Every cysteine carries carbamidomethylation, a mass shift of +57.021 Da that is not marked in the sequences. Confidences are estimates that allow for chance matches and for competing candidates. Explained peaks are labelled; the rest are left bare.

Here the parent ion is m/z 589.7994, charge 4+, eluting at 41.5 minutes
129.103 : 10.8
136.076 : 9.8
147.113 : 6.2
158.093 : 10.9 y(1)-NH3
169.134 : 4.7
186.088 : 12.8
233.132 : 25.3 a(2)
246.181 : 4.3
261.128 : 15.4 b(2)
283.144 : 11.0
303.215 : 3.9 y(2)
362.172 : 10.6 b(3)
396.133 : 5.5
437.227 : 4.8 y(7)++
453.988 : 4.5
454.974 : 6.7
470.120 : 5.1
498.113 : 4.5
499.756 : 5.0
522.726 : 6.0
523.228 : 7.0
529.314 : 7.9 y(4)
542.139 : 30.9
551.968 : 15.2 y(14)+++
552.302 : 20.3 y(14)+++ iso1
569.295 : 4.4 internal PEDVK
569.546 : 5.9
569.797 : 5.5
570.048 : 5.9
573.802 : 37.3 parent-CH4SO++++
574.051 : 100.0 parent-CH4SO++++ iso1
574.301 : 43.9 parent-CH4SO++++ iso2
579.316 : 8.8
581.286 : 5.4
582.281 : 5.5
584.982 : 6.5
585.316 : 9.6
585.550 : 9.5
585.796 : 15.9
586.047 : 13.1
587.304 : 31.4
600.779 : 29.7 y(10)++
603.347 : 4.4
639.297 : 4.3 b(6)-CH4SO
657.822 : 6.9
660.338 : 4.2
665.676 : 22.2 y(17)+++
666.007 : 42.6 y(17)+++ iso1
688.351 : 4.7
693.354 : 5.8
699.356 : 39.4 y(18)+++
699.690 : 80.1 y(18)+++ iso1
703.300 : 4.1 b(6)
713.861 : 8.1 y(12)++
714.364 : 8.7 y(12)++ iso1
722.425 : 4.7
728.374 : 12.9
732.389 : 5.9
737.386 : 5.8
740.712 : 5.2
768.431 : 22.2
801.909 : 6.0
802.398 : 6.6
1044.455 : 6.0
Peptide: M(ox)ITPEDVKLLPDDENTPEKR [0.90]
PTMs: oxidation on M1
Chemical formula: C100H166N26O37S
Calculated mass: 2355.1628 Da
Intensity explained: 60%
Cleavages seen: 8 of 19
Organism: Homo sapiens
Residues the ladder does not order: M1-I2, P4-D6, V7-K8, P11-D13, E14-T16, P17-E18, K19-R20

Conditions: The sample was taken from Homo sapiens. Cleaved with trypsin. Note that fragmentation was by HCD.